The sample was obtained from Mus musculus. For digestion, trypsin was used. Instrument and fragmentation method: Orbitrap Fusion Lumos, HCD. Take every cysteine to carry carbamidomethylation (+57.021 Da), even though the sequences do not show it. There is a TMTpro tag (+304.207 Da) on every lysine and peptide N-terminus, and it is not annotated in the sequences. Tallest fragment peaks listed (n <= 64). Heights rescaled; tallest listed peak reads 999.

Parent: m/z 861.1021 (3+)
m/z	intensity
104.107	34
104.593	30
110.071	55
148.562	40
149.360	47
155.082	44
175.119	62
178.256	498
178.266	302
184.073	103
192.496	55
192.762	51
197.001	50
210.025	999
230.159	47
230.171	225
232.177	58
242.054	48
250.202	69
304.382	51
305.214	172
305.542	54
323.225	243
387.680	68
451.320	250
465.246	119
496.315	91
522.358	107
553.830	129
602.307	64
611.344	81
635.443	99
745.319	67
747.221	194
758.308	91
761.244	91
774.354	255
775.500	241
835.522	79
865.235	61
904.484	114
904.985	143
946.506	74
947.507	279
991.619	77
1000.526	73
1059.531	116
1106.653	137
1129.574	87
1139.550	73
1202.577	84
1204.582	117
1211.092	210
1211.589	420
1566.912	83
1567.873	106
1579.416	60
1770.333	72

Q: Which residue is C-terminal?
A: Lysine, symbol K.

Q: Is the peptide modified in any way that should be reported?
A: No, nothing to report.

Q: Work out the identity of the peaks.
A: y1 at 451.32, y2 at 522.36, y3 at 635.44, y5 at 835.52, y6 at 991.62, y6++ at 496.32, y7 at 1106.65, y7++ at 553.83, y8++ at 611.34, y13++ at 904.48, b1 at 465.25, b2 at 602.31, b4 at 774.35, b4++ at 387.68, b6 at 1000.53, b7 at 1129.57, immonium H at 110.07, intact tag at 305.21, y13++ M+1 at 904.99

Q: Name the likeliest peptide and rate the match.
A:
1. CHGDLLECADDRAELAK - near certain, 99%

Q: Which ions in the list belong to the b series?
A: b1, b2, b4, b6 and b7.

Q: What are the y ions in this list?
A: y1, y2, y3, y5, y6, y7, y8 and y13.

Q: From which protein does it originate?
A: Albumin (Alb, P07724), residues 270 to 286.

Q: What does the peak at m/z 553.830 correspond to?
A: m/z 553.830 = y7++; the last 7 residues (DRAELAK), charge 2+.